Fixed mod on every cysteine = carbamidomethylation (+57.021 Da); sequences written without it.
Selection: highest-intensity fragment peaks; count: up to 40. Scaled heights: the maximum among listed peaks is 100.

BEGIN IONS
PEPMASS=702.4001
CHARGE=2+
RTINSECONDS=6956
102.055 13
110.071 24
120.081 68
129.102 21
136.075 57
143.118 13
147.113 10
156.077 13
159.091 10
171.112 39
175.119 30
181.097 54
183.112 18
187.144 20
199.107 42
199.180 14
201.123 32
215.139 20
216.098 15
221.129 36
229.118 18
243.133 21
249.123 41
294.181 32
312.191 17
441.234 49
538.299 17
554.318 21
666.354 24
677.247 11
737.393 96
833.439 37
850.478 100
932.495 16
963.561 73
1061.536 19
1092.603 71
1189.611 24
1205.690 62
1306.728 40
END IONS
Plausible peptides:
1. PTLELIAQSLYR, high
Modifications: none; Chemical formula: C64H106N16O19; Protein: Vitellogenin (MEDL_8662, A0A8S3QDI8); Measured neutral mass: 1402.786 Da; Residues the ladder does not order: S9-Y11
Peak labels:
imm. E: 102.06
imm. Y: 136.08
a2: 171.11
y1: 175.12
b2-H2O: 181.10
internal SL-H2O: 183.11
internal TL-CO: 187.14
b2: 199.11
internal SL: 201.12
internal TL: 215.14
internal QS: 216.10
internal LE: 243.13
b3-H2O: 294.18
b3: 312.19
b4: 441.23
y4: 538.30
b5: 554.32
y5: 666.35
y6: 737.39
y7: 850.48
y8: 963.56
y9: 1092.60
y10: 1205.69
y11: 1306.73

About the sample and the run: Derived from Mytilus edulis. Enzyme used for proteolysis: trypsin. Instrument used: Q Exactive.